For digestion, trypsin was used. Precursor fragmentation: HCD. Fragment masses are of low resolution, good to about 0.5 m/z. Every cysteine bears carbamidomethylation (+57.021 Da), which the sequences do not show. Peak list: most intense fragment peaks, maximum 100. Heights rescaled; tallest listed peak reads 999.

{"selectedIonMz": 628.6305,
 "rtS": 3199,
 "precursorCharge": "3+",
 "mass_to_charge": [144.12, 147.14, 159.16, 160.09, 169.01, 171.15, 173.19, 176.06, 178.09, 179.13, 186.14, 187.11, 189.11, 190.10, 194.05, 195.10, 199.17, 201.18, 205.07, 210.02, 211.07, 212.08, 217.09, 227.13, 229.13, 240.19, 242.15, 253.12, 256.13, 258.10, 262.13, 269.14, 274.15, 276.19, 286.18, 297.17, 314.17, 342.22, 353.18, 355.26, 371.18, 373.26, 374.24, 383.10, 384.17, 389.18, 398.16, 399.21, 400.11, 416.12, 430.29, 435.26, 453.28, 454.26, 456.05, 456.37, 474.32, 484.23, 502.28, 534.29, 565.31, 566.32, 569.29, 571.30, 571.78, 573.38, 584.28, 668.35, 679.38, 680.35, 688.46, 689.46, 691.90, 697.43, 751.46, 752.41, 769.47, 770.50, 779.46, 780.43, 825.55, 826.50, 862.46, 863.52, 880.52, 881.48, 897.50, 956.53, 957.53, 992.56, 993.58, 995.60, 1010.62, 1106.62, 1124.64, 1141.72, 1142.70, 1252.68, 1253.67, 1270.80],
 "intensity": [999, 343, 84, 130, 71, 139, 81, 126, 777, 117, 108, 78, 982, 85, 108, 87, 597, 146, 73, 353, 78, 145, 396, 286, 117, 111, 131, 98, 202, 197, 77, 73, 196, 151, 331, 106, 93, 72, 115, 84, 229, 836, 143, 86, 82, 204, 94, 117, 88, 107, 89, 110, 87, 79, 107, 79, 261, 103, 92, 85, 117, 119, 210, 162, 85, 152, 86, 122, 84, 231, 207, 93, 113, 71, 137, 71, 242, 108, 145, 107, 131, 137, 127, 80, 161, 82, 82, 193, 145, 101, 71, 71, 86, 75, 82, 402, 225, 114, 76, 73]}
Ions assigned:
147.14 y1+
189.11 a2+
199.17 b2-H2O+
217.09 b2+
256.13 b3-H2O+
274.15 b3+
276.19 y2+
355.26 y3-H2O+
371.18 b4-H2O+
373.26 y3+
374.24 y3+ M+1
389.18 b4+
474.32 y4+
484.23 b5-H2O+
502.28 b5+
571.30 y10++
573.38 y5+
688.46 y6+
689.46 y6+ M+1
691.90 y12++
825.55 y7+
956.53 y8+
957.53 y8+ M+1
1141.72 y10+
1142.70 y10+ M+1
Sequences that fit:
1. DTGDLLQGQMHDVTPEK [0.99]
Mods: none | Molecular formula: C78H126N22O30S | Monoisotopic mass: 1882.8731 Da | Matched intensity: 40% | Backbone bonds with an ion: 13 of 16 | Measured neutral mass: 1882.870 Da | Stretches of unproven order: D1-T2, L6-Q7, G8-Q9